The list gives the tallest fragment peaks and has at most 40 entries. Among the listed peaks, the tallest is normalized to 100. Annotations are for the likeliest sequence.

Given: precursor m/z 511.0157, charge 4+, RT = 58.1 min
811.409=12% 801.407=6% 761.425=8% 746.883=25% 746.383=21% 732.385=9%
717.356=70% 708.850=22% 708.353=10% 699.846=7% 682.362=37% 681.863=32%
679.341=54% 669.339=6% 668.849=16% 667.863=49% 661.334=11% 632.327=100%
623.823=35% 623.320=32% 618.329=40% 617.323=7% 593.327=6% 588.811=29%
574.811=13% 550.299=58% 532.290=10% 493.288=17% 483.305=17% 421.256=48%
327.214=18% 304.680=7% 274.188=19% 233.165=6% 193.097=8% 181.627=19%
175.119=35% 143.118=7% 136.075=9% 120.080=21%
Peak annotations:
175.119	y1
274.188	y2
421.256	y3
550.299	y4
679.341	y5
717.356	y12++
327.214	b3
304.680	b6++
588.811	b11++
632.327	b12++
681.863	b13++
746.383	b14++
532.290	y4-H2O
661.334	y5-H2O
708.353	y12-H2O++
493.288	b5-H2O
623.320	b12-H2O++
143.118	a2
120.080	imm. F
623.823	b12-H2O++ 13C
682.362	b13++ 13C
746.883	b14++ 13C
Candidates, best first:
1. GIRPSPPGREESVEEFVR - 0.99
Modifications: none; Molecular formula: C88H141N27O29; Mass error: -2.5 ppm; Share of listed intensity explained: 73%; Cleavages seen: 9 of 17; Precursor neutral mass: 2040.034 Da; Order not fixed by the main ion series: G1-R3, P4-P6, P7-E11

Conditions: Source organism: Arabidopsis thaliana. The sample: genotype: DCS1 overexpression (YFP tag); treatment: immunoprecipitation bait DCS1 (YFP tag). Enzymatic digestion was performed using trypsin. Spectra from Orbitrap Fusion, fragmentation method HCD.